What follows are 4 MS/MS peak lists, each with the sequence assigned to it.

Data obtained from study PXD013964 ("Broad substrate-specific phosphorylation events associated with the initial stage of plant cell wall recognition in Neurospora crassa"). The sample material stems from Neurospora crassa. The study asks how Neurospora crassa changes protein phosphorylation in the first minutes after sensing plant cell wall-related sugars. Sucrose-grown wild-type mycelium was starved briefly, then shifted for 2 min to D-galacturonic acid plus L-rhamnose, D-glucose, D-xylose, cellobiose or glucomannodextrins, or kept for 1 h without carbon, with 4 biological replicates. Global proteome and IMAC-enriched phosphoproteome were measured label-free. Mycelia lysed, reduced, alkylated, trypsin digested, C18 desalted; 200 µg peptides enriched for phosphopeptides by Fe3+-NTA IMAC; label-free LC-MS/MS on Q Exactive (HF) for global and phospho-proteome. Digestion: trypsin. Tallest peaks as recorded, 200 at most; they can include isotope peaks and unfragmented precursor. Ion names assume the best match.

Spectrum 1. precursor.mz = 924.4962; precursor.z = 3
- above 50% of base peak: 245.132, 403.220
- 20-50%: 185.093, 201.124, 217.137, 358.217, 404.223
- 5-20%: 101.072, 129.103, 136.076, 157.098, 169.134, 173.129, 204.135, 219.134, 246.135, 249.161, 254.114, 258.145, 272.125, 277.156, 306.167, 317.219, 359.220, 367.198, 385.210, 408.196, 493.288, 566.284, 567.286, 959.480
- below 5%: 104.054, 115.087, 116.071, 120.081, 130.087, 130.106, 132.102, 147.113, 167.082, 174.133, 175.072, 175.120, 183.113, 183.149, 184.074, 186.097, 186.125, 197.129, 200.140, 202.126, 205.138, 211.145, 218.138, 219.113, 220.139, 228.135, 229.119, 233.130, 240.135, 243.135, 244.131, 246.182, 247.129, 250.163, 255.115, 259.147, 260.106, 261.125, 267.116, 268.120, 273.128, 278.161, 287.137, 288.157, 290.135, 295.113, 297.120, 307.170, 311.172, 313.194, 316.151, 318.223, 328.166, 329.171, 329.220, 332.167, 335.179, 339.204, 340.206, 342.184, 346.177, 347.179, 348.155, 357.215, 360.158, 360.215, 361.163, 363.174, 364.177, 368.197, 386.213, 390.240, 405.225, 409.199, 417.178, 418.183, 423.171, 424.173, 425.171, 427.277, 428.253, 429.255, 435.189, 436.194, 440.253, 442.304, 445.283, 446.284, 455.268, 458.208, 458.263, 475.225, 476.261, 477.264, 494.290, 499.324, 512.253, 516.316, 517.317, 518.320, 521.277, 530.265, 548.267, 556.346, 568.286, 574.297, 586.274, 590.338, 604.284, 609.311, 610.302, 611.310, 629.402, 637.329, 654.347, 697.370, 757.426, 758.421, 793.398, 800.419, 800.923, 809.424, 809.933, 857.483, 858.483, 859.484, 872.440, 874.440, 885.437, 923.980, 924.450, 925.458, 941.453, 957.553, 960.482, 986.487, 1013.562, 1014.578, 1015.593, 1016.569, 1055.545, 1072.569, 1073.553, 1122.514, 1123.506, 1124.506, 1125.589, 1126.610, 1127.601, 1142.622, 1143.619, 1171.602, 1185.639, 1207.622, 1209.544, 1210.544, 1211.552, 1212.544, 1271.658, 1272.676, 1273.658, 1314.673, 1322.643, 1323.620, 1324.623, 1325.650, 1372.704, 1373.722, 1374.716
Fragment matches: 147.113 (y1) | 246.182 (y2) | 173.129 (y3++) | 442.304 (y4) | 499.324 (y5) | 556.346 (y6) | 757.426 (y8) | 872.440 (y9) | 959.480 (y10) | 1072.569 (y11) | 1185.639 (y12) | 201.124 (b2) | 258.145 (b3) | 357.215 (b4) | 458.263 (b5) | 986.487 (b12) | 129.103 (y1-H2O) | 130.087 (y1-NH3) | 1055.545 (y11-NH3) | 183.113 (b2-H2O) | 240.135 (b3-H2O) | 339.204 (b4-H2O) | 440.253 (b5-H2O) | 329.220 (a4) | 101.072 (imm(Q)) | 130.106 (y1-H2O 13C) | 202.126 (b2 13C) | 259.147 (b3 13C) | 960.482 (y10 13C)
Putative peptide: SLGVTGQGAGASLKDIEILSDSNGGPVVK selected as M+2, probability 90%
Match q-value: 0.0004 | Residues the ladder does not order: S1-L2, G6-S12, L13-E17, S22-N23

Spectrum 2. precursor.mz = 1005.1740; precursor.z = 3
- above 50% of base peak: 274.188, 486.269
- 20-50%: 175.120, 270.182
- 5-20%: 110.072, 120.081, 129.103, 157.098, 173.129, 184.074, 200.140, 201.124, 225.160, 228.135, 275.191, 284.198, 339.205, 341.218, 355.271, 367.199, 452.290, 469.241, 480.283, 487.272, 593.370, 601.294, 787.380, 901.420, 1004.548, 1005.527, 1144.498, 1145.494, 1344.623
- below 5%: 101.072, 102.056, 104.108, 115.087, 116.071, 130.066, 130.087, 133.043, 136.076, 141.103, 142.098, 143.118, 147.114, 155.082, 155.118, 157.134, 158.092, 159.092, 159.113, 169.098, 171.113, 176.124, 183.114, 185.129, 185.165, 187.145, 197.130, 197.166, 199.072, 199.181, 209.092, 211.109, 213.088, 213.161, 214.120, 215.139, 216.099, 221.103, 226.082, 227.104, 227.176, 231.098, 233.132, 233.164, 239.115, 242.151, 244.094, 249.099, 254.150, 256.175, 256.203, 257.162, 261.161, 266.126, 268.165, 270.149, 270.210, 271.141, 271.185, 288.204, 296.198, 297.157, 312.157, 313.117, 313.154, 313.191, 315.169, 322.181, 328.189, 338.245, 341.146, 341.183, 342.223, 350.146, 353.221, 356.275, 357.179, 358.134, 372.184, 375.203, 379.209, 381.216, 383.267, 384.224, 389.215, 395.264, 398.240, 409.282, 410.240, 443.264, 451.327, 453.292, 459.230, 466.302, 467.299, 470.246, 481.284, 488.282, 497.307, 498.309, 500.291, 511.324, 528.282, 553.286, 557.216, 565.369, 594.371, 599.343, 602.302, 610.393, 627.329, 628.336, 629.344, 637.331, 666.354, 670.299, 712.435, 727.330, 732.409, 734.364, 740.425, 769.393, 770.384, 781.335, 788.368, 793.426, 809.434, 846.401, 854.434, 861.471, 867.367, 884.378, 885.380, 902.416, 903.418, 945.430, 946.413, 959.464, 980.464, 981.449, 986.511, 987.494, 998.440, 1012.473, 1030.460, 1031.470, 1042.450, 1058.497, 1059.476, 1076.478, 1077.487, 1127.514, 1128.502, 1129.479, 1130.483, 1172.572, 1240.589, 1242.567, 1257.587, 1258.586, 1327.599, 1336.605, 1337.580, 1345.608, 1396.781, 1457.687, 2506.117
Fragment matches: 175.120 (y1) | 274.188 (y2) | 389.215 (y3) | 486.269 (y4) | 601.294 (y5) | 787.380 (y6) | 901.420 (y7) | 1030.460 (y8) | 1144.498 (y9) | 1257.587 (y10) | 1344.623 (y11) | 1457.687 (y12) | 157.098 (b2) | 270.182 (b3) | 383.267 (b4) | 497.307 (b5) | 610.393 (b6) | 158.092 (y1-NH3) | 256.175 (y2-H2O) | 257.162 (y2-NH3) | 372.184 (y3-NH3) | 469.241 (y4-NH3) | 1327.599 (y11-NH3) | 480.283 (b5-NH3) | 593.370 (b6-NH3) | 769.393 (b14-NH3++) | 129.103 (a2) | 355.271 (a4) | 143.118 (int GL-CO) | 157.134 (int AL-CO) | 171.113 (int GL) | 173.129 (int LS-CO) | 183.114 (int LS-H2O) | 185.129 (int AL) | 199.181 (int LL-CO) | 200.140 (int LN-CO) | 201.124 (int LS) | 213.088 (int DP) | 216.099 (int NE-CO) | 221.103 (int HT-H2O) | 226.082 (int NE-H2O) | 227.176 (int LL) | 228.135 (int LN) | 233.164 (int LF-CO) | 239.115 (int HT) | 242.151 (int IQ) | 244.094 (int NE) | 261.161 (int LF) | 266.126 (int QH) | 284.198 (int GLL) | 297.157 (int SLN-H2O) | 312.157 (int PDV) | 315.169 (int SLN) | 341.218 (int LLN) | 357.179 (int LNE) | 358.134 (int NEN) | 375.203 (int NLF) | 379.209 (int IQH) | 398.240 (int GLLN) | 101.072 (imm(Q)) | 102.056 (imm(E)) | 110.072 (imm(H)) | 120.081 (imm(F)) | 133.043 (imm(C(cam))) | 159.092 (imm(W)) | 176.124 (y1 13C) | 271.185 (b3 13C) | 275.191 (y2 13C) | 342.223 (int LLN 13C) | 356.275 (a4 13C) | 470.246 (y4-NH3 13C) | 481.284 (b5-NH3 13C) | 487.272 (y4 13C) | 498.309 (b5 13C) | 594.371 (b6-NH3 13C) | 602.302 (y5 13C) | 902.416 (y7 13C) | 903.418 (y7 13C2) | 1031.470 (y8 13C) | 1145.494 (y9 13C) | 1258.586 (y10 13C)
Putative peptide: VGLLNLFIQHTSC(+57.02)ALSLNENWDPDVR selected as M+2, probability 95%
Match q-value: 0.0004 | Residues the ladder does not order: V1-G2, F7-A14

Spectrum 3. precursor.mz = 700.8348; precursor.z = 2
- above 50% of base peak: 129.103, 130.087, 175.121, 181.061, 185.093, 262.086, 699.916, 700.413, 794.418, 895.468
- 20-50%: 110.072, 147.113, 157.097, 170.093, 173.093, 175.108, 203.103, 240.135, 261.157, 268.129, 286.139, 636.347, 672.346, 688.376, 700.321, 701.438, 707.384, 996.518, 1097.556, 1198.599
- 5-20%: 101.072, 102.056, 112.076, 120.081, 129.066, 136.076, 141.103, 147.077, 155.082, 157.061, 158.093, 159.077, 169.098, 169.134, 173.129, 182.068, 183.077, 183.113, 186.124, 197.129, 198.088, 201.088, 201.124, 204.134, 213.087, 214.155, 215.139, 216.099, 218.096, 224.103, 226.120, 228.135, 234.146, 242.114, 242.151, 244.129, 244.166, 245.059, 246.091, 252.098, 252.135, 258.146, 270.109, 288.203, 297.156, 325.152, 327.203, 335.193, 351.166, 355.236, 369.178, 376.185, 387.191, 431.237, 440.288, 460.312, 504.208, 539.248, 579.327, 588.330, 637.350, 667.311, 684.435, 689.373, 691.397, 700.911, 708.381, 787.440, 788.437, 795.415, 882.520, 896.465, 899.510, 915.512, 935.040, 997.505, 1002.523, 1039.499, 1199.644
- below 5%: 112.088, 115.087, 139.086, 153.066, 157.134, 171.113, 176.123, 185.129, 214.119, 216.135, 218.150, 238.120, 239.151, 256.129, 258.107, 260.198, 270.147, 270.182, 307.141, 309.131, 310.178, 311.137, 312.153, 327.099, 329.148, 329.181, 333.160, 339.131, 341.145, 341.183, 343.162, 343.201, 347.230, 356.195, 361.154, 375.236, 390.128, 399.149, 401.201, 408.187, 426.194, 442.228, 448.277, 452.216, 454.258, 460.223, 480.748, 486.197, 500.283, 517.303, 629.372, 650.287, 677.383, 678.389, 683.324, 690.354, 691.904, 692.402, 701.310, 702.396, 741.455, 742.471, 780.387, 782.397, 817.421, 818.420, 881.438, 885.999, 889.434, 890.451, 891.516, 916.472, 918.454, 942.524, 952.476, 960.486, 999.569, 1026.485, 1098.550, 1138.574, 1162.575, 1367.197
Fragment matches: 147.113 (y1) | 261.157 (y2) | 376.185 (y3) | 539.248 (y4) | 667.311 (y5) | 780.387 (y6) | 881.438 (y7) | 1039.499 (y9) | 1138.574 (y10) | 262.086 (b2) | 361.154 (b3) | 129.103 (y1-H2O) | 130.087 (y1-NH3) | 244.129 (y2-NH3) | 650.287 (y5-NH3) | 198.088 (b2-CH4SO) | 245.059 (b2-NH3) | 297.156 (b3-CH4SO) | 960.486 (b9-CH4SO) | 333.160 (a3) | 101.072 (imm(Q)) | 136.076 (imm(Y))
Putative peptide: NM(+15.99)VGTTLQYDNK selected as M+1, probability 90%
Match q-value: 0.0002 | Residues the ladder does not order: N1-M2, G4-T5

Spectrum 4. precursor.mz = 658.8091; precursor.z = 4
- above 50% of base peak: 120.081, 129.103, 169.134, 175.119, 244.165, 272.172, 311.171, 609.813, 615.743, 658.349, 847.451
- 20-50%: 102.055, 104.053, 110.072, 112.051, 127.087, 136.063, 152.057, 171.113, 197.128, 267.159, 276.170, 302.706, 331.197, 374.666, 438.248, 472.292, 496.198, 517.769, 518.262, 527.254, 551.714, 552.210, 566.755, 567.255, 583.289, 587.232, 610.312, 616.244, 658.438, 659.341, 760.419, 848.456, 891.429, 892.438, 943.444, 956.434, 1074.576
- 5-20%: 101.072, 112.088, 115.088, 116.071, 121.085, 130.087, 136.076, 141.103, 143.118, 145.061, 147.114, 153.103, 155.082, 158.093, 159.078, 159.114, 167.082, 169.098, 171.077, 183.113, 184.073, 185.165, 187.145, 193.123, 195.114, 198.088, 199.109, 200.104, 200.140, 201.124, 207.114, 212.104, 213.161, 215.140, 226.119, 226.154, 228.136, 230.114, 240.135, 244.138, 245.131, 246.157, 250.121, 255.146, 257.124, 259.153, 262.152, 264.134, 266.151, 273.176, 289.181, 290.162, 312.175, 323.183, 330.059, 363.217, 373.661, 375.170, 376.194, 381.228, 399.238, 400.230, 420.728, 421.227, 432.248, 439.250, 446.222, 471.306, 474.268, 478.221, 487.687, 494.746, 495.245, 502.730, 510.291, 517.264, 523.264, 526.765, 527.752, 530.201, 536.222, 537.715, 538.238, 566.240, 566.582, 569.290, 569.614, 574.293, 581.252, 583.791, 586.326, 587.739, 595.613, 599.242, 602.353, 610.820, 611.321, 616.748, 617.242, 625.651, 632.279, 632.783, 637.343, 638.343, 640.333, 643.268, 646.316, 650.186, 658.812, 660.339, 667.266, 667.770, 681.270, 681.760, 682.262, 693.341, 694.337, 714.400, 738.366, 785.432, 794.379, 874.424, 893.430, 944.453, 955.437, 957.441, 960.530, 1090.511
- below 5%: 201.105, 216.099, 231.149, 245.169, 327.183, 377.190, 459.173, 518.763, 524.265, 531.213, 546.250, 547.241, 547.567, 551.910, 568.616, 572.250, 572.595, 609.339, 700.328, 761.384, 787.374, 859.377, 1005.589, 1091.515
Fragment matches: 147.114 (y1) | 244.165 (y2) | 331.197 (y3) | 432.248 (y4) | 602.353 (y6) | 760.419 (y8) | 847.451 (y9) | 960.530 (y10) | 1074.576 (y11) | 459.173 (b7++) | 487.687 (b8++) | 551.714 (b9++) | 587.232 (b10++) | 615.743 (b11++) | 681.270 (b12++) | 129.103 (y1-H2O) | 130.087 (y1-NH3) | 226.154 (y2-H2O) | 510.291 (b4-H3PO4) | 374.666 (b6-H3PO4++) | 502.730 (b9-H3PO4++) | 538.238 (b10-H3PO4++) | 566.755 (b11-H3PO4++) | 632.279 (b12-H3PO4++) | 198.088 (int GTG-H2O) | 200.104 (int AAG) | 216.099 (int GTG) | 257.124 (int AGQ) | 311.171 (int PVN) | 101.072 (imm(Q)) | 104.053 (imm(M)) | 112.088 (imm(R-NH3)) | 245.169 (y2 13C) | 312.175 (int PVN 13C) | 375.170 (b6-H3PO4++ 13C) | 567.255 (b11-H3PO4++ 13C) | 587.739 (b10++ 13C) | 616.244 (b11++ 13C) | 616.748 (b11++ 13C2) | 632.783 (b12-H3PO4++ 13C) | 848.456 (y9 13C)
Putative peptide: RRQS(+79.97)S(+79.97)AAGQAGMPVNLSGTGLTSPK selected as M+1, probability 99%
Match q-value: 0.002 | Residues the ladder does not order: R1-A7, P13-V14, G18-T19, G20-L21